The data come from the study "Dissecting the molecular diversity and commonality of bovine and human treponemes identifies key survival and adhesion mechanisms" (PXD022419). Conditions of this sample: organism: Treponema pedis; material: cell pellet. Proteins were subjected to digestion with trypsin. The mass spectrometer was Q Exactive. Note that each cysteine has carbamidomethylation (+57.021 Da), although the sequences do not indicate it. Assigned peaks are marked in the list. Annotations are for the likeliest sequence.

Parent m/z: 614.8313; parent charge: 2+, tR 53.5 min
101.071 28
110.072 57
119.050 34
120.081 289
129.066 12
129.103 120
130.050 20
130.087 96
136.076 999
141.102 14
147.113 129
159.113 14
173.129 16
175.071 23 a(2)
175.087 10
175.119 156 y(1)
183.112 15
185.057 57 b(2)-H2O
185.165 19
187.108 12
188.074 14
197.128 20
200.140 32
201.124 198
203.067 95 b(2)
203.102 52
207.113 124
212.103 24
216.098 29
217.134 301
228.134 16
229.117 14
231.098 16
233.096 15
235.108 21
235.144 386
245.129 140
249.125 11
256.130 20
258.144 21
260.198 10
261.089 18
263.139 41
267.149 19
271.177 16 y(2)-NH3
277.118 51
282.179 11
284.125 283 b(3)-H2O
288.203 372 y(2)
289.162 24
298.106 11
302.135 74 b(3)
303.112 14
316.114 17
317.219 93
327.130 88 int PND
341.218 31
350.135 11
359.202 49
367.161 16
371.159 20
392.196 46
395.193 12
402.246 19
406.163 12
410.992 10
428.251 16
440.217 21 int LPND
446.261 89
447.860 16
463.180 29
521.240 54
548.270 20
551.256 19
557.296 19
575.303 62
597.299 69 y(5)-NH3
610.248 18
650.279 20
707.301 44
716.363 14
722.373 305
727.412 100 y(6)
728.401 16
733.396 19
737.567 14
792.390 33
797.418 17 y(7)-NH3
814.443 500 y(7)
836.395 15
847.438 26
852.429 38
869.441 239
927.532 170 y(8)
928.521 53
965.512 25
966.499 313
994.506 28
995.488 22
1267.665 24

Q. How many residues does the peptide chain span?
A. 11 residues in total.

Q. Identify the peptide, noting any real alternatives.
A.
* DSVLSLPNDLR: confident